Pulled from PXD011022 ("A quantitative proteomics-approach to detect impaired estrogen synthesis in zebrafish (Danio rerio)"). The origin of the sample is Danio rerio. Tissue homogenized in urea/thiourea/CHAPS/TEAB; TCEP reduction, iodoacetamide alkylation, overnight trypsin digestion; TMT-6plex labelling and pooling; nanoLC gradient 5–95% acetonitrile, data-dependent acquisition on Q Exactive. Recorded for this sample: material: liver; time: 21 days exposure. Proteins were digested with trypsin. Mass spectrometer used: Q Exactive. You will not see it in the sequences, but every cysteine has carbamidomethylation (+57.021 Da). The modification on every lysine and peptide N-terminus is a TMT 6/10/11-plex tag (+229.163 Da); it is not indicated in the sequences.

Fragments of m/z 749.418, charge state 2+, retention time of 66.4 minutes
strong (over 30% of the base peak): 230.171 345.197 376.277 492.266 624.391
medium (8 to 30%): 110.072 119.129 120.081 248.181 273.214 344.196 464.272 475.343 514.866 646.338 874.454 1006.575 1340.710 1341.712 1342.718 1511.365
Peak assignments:
ion	m/z
y1	376.277
y3	624.391
y7	1006.575
b1	345.197
b2	492.266
b4	646.338
b6	874.454
a2	464.272
imm F	120.081
cleaved tag	230.171
Candidates, best first:
1. DFPGIDTFK (0.99)
Chemical formula: C65[13C]8H110N12[15N]2O19
Theoretical neutral mass: 1496.8281 Da
Intensity explained: 74%
Bond coverage: 5 of 8
Order taken from the database: P3-G4, I5-D6, T7-F8